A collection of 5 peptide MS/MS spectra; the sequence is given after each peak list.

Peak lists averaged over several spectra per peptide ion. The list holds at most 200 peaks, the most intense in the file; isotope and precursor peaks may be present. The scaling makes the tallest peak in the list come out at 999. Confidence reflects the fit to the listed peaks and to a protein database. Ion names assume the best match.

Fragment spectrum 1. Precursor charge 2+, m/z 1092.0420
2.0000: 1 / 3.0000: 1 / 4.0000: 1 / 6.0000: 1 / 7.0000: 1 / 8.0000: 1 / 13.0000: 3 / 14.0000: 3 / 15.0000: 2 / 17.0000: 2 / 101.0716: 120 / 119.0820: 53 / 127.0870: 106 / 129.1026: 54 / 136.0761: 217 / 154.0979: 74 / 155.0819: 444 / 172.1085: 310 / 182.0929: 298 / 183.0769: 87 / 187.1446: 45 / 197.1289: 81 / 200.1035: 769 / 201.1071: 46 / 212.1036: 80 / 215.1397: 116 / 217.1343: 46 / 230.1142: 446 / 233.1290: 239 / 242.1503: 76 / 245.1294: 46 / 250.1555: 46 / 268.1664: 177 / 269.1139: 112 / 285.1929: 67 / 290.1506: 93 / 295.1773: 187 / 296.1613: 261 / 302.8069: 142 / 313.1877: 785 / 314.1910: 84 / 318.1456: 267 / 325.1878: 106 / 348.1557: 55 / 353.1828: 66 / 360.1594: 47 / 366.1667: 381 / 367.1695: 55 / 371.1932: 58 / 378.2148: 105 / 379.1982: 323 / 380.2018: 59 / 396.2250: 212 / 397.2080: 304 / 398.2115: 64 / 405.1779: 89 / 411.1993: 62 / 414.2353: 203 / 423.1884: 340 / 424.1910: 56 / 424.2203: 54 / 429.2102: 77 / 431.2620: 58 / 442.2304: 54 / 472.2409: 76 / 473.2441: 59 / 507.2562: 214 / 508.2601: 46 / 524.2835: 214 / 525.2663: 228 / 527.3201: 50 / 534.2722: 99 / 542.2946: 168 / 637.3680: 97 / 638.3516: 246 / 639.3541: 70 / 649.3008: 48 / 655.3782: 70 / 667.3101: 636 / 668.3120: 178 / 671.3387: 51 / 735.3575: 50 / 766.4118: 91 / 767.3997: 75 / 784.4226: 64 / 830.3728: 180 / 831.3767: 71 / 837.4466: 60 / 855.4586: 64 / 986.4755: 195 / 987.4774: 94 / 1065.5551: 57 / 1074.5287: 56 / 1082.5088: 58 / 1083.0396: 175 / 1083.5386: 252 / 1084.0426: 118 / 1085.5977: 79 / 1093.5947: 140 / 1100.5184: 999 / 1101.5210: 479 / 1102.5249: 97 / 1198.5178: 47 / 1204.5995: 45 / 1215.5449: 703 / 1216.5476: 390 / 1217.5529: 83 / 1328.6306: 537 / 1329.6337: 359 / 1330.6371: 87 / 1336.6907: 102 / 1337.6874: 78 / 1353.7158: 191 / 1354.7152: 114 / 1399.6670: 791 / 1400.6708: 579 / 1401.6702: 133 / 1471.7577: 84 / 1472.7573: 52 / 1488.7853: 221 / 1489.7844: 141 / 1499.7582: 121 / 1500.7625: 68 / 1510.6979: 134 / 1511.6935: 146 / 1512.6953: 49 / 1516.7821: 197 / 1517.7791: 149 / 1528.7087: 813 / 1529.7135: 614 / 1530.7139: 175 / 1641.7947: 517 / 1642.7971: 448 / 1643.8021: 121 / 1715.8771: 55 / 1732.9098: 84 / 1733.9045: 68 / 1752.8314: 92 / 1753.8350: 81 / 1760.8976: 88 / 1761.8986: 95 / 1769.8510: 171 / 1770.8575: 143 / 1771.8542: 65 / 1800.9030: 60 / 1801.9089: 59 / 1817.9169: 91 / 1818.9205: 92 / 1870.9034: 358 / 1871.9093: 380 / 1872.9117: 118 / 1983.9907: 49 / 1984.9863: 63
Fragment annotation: 269.11 is y2, 366.17 is y3, 423.19 is y4, 667.31 is y6, 830.37 is y7, 986.48 is y8, 1100.52 is y9, 1215.54 is y10, 1328.63 is y11, 1399.67 is y12, 1528.71 is y13, 1641.79 is y14, 1769.85 is y15, 1870.90 is y16, 1983.99 is y17, 200.10 is b2, 313.19 is b3, 414.24 is b4, 542.29 is b5, 655.38 is b6, 784.42 is b7, 855.46 is b8, 1353.72 is b12, 1516.78 is b13, 1760.90 is b15, 1817.92 is b16, 348.16 is y3-18, 405.18 is y4-18, 649.30 is y6-18, 1082.51 is y9-18, 1198.52 is y10-17, 1510.70 is y13-18, 1511.69 is y13-17, 1752.83 is y15-17, 182.09 is b2-18, 183.08 is b2-17, 295.18 is b3-18, 296.16 is b3-17, 396.23 is b4-18, 397.21 is b4-17, 524.28 is b5-18, 525.27 is b5-17, 637.37 is b6-18, 638.35 is b6-17, 766.41 is b7-18, 767.40 is b7-17, 837.45 is b8-18, 1065.56 is b10-18, 1336.69 is b12-17, 1499.76 is b13-17, 1800.90 is b16-17, 101.07 is a1, 172.11 is a2, 285.19 is a3, 1488.79 is a13, 1732.91 is a15, 1083.04 is p-18^2+, 127.09 is int(GP-28), 155.08 is int(GP), 187.14 is int(IT-28), 197.13 is int(IT-18), 212.10 is int(TQ-18), 215.14 is int(IT), 217.13 is int(PF-28), 230.11 is int(TQ), 242.15 is int(QL), 245.13 is int(PF), 318.15 is int(GPY), 353.18 is int(QLE-18), 371.19 is int(QLE), 442.23 is int(QLEA), 472.24 is int(TQLE), 136.08 is immonium Y, 201.11 is b2 M+1, 314.19 is b3 M+1, 367.17 is y3 M+1, 398.21 is b4-17 M+1, 424.19 is y4 M+1, 639.35 is b6-17 M+1, 668.31 is y6 M+1, 831.38 is y7 M+1, 987.48 is y8 M+1, 1083.54 is p-18^2+ M+1, 1084.04 is p-18^2+ M+2, 1101.52 is y9 M+1, 1102.52 is y9 M+2, 1216.55 is y10 M+1, 1217.55 is y10 M+2, 1329.63 is y11 M+1, 1330.64 is y11 M+2, 1337.69 is b12-17 M+1, 1354.72 is b12 M+1, 1400.67 is y12 M+1, 1401.67 is y12 M+2, 1489.78 is a13 M+1, 1500.76 is b13-17 M+1, 1512.70 is y13-17 M+1, 1517.78 is b13 M+1, 1529.71 is y13 M+1, 1530.71 is y13 M+2, 1642.80 is y14 M+1, 1643.80 is y14 M+2, 1733.90 is a15 M+1, 1753.84 is y15-17 M+1, 1761.90 is b15 M+1, 1770.86 is y15 M+1, 1771.85 is y15 M+2, 1801.91 is b16-17 M+1, 1818.92 is b16 M+1, 1871.91 is y16 M+1, 1872.91 is y16 M+2, 1984.99 is y17 M+1
Proposed sequence: QAITQLEALDNRYPFGPYS
Reliability: 0.99
Protein: Outer membrane protein assembly factor BamD (bamD, P0AC02)

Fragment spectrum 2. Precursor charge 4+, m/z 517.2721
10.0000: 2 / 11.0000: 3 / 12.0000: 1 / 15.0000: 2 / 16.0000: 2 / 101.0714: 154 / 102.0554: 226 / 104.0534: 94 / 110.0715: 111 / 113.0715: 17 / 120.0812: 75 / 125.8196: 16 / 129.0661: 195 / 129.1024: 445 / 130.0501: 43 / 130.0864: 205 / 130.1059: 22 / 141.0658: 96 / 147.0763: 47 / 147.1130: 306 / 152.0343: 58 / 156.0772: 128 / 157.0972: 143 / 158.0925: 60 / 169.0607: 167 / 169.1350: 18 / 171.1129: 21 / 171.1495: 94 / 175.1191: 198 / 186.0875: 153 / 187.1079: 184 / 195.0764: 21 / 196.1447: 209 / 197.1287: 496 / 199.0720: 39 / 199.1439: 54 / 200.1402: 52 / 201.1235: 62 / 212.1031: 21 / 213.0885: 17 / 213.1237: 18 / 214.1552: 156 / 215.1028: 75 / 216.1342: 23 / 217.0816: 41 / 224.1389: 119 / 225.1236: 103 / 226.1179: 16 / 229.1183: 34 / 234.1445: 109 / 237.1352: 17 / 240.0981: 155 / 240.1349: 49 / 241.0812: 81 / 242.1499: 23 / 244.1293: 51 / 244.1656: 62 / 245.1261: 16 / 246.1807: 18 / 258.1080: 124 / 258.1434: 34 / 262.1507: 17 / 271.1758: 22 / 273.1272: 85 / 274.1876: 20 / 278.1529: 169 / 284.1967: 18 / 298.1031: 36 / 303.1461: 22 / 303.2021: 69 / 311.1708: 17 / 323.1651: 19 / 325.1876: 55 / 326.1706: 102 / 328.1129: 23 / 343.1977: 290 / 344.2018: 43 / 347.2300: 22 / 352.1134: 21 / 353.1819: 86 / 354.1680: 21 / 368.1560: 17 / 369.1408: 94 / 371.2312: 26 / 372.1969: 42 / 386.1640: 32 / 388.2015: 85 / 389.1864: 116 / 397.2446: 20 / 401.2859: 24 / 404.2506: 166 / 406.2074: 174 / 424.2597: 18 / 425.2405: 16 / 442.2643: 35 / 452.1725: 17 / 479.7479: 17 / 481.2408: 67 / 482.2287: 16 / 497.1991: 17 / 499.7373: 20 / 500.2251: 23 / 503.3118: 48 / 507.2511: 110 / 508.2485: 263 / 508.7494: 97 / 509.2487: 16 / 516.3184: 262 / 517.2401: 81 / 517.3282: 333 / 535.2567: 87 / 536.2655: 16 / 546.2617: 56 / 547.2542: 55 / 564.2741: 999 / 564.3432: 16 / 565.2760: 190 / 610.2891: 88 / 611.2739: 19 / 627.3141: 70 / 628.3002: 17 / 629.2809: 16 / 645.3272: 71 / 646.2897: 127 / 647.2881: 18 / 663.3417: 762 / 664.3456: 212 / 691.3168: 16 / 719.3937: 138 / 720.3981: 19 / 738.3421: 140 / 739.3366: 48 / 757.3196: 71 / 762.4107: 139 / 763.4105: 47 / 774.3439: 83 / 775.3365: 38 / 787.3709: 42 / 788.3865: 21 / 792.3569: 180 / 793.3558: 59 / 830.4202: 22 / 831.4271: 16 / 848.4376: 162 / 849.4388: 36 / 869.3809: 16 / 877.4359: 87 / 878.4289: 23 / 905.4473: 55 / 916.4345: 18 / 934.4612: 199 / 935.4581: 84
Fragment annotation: 175.12 is y1, 262.15 is y2, 406.21 is y4, 507.25 is y5, 564.27 is y6, 663.34 is y7, 762.41 is y8, 877.44 is y9, 934.46 is y10, 158.09 is y1-17, 245.13 is y2-17, 546.26 is y6-18, 547.25 is y6-17, 645.33 is y7-18, 323.17 is y7-18^2+, 240.10 is b2-17, 101.07 is a1, 240.13 is int(VGT-18), 258.14 is int(VGT), 120.08 is immonium F, 565.28 is y6 M+1, 664.35 is y7 M+1, 763.41 is y8 M+1, 878.43 is y9 M+1, 935.46 is y10 M+1
Proposed sequence: QQKGFPLAYVGDVVGTGSSR
Reliability: 0.90
Protein: Aconitate hydratase B (acnB, P36683)

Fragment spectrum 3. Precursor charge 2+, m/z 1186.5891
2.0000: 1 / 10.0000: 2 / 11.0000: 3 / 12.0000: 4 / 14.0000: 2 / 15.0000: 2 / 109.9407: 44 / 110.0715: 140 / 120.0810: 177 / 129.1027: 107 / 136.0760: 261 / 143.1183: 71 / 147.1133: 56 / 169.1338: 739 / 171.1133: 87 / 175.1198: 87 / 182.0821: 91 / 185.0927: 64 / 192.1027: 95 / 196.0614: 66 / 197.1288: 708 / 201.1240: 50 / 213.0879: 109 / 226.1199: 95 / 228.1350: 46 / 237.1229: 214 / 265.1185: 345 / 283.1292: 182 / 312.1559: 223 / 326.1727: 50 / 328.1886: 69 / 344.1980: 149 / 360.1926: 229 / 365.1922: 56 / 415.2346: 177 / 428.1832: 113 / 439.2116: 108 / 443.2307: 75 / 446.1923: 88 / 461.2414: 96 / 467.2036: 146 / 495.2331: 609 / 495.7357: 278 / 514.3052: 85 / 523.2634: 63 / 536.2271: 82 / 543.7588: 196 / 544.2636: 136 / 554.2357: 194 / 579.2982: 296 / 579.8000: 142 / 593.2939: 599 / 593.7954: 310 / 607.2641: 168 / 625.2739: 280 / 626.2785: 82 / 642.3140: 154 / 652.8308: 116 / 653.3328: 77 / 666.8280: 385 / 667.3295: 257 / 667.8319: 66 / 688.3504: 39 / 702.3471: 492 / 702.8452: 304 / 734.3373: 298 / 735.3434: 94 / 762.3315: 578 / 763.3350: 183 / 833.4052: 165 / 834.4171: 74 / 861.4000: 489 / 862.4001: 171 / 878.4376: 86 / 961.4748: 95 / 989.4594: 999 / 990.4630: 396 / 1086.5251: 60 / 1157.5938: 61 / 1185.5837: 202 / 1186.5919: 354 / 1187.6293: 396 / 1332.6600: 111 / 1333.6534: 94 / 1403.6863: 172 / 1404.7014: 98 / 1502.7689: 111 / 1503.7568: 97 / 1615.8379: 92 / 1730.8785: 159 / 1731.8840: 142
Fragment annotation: 182.08 is y1, 283.13 is y2, 446.19 is y3, 642.31 is y5, 467.20 is b4, 554.24 is b5, 625.27 is b6, 762.33 is b7, 861.40 is b8, 989.46 is b9, 543.76 is b10^2+, 593.29 is b11^2+, 1332.66 is b12, 666.83 is b12^2+, 1403.69 is b13, 702.35 is b13^2+, 1615.84 is b15, 1730.88 is b16, 265.12 is y2-18, 428.18 is y3-18, 536.23 is b5-18, 607.26 is b6-18, 439.21 is a4, 734.34 is a7, 833.41 is a8, 961.47 is a9, 1186.59 is p^2+, 143.12 is int(AV-28), 169.13 is int(PV-28), 171.11 is int(AV), 185.09 is int(DP-28), 197.13 is int(PV), 213.09 is int(DP), 226.12 is int(QP), 228.14 is int(VQ), 312.16 is int(DPV), 326.17 is int(LDP), 328.19 is int(VLD), 344.20 is int(PVF), 360.19 is int(PVY), 365.19 is int(HVQ), 415.23 is int(PVFA), 461.24 is int(PVYT), 514.31 is int(PVFAV), 110.07 is immonium H, 120.08 is immonium F, 136.08 is immonium Y, 544.26 is b10^2+ M+1, 593.80 is b11^2+ M+1, 626.28 is b6 M+1, 667.33 is b12^2+ M+1, 667.83 is b12^2+ M+2, 702.85 is b13^2+ M+1, 735.34 is a7 M+1, 763.34 is b7 M+1, 834.42 is a8 M+1, 862.40 is b8 M+1, 990.46 is b9 M+1, 1333.65 is b12 M+1, 1404.70 is b13 M+1, 1731.88 is b16 M+1
Proposed sequence: Q(-17.03)AFHSAHVQPVFAVLDPVYTY
Reliability: 0.99
Protein: NADPH-dependent aldehyde reductase YqhD (yqhD, Q46856)

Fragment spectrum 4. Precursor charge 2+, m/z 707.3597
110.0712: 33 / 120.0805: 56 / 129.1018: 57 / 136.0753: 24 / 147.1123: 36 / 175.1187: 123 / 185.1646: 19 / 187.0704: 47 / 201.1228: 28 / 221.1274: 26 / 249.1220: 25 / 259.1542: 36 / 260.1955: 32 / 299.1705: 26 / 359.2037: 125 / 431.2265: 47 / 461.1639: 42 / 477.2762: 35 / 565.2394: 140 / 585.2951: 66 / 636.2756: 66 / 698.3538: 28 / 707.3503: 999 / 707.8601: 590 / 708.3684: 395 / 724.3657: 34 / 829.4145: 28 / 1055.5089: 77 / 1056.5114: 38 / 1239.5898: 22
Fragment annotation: 175.12 is y1, 359.20 is y3, 585.30 is y5, 477.28 is y8^2+, 461.16 is b4, 829.41 is b7, 1055.51 is b9, 1239.59 is b11, 724.37 is y6-17, 698.35 is p-18^2+, 707.35 is p^2+, 187.07 is int(GE), 136.08 is immonium Y, 707.86 is p^2+ M+1, 708.37 is p^2+ M+2, 1056.51 is b9 M+1
Proposed sequence: Q(-17.03)YGELVRPEPSR
Reliability: 0.90
Protein: ATP-dependent DNA helicase Rep (rep, P09980)

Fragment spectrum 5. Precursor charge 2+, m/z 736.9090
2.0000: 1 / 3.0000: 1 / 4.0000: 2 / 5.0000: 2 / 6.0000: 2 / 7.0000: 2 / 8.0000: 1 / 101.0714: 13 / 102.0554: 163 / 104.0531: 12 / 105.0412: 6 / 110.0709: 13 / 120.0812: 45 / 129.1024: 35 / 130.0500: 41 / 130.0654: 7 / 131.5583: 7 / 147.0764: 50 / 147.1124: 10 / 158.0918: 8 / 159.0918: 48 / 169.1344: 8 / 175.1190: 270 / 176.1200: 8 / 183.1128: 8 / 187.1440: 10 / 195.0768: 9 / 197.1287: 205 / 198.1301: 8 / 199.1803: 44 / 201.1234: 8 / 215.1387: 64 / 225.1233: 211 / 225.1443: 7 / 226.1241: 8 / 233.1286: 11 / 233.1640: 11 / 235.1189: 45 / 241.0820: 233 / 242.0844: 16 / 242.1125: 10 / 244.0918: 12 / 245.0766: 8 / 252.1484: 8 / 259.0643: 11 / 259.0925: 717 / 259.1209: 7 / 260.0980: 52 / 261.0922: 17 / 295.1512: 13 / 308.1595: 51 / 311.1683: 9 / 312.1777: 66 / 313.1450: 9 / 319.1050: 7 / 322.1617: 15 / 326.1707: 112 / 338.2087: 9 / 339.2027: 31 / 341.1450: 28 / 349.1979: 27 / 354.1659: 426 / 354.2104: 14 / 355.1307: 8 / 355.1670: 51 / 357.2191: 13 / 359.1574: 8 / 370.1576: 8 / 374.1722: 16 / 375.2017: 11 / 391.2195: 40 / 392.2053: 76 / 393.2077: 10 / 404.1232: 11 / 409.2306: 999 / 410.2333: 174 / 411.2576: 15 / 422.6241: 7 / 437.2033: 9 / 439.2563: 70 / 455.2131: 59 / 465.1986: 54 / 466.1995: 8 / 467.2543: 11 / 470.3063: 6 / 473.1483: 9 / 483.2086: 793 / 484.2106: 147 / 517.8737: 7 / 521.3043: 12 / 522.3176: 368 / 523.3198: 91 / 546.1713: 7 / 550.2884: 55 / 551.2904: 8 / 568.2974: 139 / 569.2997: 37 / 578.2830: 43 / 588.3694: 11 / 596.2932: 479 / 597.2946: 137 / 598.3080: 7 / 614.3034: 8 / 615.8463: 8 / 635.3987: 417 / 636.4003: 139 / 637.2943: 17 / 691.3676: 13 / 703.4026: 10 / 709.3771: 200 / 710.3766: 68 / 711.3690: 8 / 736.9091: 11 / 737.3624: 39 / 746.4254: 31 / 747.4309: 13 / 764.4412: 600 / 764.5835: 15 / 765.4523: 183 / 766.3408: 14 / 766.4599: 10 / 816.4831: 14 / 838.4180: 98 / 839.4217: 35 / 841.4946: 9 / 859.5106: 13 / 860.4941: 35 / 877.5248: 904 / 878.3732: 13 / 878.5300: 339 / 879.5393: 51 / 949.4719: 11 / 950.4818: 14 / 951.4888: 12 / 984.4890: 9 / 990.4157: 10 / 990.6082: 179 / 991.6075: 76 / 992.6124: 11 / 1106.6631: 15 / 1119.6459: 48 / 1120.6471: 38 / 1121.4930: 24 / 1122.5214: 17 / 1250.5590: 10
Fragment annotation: 175.12 is y1, 312.18 is y2, 409.23 is y3, 522.32 is y4, 635.40 is y5, 764.44 is y6, 877.52 is y7, 990.61 is y8, 1119.65 is y9, 225.12 is b2, 354.17 is b3, 483.21 is b4, 596.29 is b5, 709.38 is b6, 838.42 is b7, 158.09 is y1-17, 295.15 is y2-17, 391.22 is y3-18, 392.21 is y3-17, 746.43 is y6-18, 859.51 is y7-18, 860.49 is y7-17, 615.85 is y10-18^2+, 465.20 is b4-18, 578.28 is b5-18, 691.37 is b6-18, 197.13 is a2, 326.17 is a3, 455.21 is a4, 568.30 is a5, 736.91 is p^2+, 235.12 is int(PH), 241.08 is int(EE-18), 259.09 is int(EE), 102.06 is immonium E, 110.07 is immonium H, 176.12 is y1 M+1, 198.13 is a2 M+1, 226.12 is b2 M+1, 242.08 is int(EE-18) M+1, 260.10 is int(EE) M+1, 355.17 is b3 M+1, 393.21 is y3-17 M+1, 410.23 is y3 M+1, 466.20 is b4-18 M+1, 484.21 is b4 M+1, 523.32 is y4 M+1, 569.30 is a5 M+1, 597.29 is b5 M+1, 598.31 is b5 M+2, 636.40 is y5 M+1, 710.38 is b6 M+1, 711.37 is b6 M+2, 747.43 is y6-18 M+1, 765.45 is y6 M+1, 766.46 is y6 M+2, 839.42 is b7 M+1, 878.53 is y7 M+1, 879.54 is y7 M+2, 991.61 is y8 M+1, 992.61 is y8 M+2, 1120.65 is y9 M+1
Proposed sequence: Q(-17.03)IEEILELLPHR
Reliability: 0.99
Protein: 3-hydroxyacyl-[acyl-carrier-protein] dehydratase FabZ (fabZ, P0A6Q6)

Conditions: The sample was prepared from Escherichia coli. The peptide ions were fragmented by HCD.